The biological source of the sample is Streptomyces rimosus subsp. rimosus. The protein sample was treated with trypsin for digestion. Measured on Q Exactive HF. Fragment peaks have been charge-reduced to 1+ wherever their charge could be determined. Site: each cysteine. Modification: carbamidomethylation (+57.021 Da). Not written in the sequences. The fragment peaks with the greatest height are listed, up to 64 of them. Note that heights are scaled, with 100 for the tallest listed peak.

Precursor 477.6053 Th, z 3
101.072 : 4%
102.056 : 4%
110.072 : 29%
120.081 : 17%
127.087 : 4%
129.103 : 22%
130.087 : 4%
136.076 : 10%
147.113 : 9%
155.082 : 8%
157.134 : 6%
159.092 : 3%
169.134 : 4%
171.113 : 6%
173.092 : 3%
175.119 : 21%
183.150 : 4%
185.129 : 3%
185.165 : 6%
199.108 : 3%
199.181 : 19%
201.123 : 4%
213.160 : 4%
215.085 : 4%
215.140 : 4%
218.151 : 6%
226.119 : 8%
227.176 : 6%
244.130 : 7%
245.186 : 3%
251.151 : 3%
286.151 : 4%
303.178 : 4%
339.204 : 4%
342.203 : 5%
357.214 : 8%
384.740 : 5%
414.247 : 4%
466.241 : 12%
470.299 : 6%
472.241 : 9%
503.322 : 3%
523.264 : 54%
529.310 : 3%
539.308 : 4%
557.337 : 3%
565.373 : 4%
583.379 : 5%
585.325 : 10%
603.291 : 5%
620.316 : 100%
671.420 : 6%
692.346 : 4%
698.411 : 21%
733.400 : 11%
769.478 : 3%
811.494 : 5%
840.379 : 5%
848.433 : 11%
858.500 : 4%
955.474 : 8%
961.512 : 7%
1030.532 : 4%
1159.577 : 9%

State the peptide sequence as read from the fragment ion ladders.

The precursor sits at m/z 477.6053 with charge 3+, so the neutral mass is 1429.794 Da.

y series read C-terminus first; origin at water plus a proton (19.018):
y1 175.119: +156.101 = R
y2 303.178: +128.059 = Q
y3 466.241: +163.063 = Y
y4 523.264: +57.023 = G
y5 620.316: +97.052 = P
y6 733.400: +113.084 = L/I
y7 848.433: +115.033 = D
y8 961.512: +113.079 = L/I
Between the last y ion and the whole peptide (MH+): 469.29 = a stretch that the mass alone does not identify

b ladder from the N-terminus, baseline proton = 1.007:
b2 227.176: +226.169 = maybe L/I + L/I
b3 342.203: +115.027 = D
b4 470.299: +128.096 = K
b5 583.379: +113.080 = L/I
b6 698.411: +115.032 = D
b7 811.494: +113.083 = L/I

What the steps support is <gap 226.169>DKLDLPGYQR; they leave the rest open. L stands for leucine or isoleucine, which have the same mass.

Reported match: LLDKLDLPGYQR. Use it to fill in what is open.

226.169: LL, 226.168 by calculation
Its calculated mass is 1429.793 Da, and the precursor gives 1429.794.

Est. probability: 0.99
Peaks accounted for: 101.07 = immonium Q | 127.09 = internal-PG-CO | 136.08 = immonium Y | 155.08 = internal-PG | 175.12 = y(1) | 199.18 = a(2) | 227.18 = b(2) | 244.13 = internal-DK | 286.15 = y(2)-NH3 | 303.18 = y(2) | 342.20 = b(3) | 357.21 = internal-LDK | 466.24 = y(3) | 470.30 = b(4) | 472.24 = internal-DKLD | 523.26 = y(4) | 565.37 = b(5)-H2O | 583.38 = b(5) | 603.29 = y(5)-NH3 | 620.32 = y(5) | 698.41 = b(6) | 733.40 = y(6) | 811.49 = b(7) | 848.43 = y(7) | 961.51 = y(8)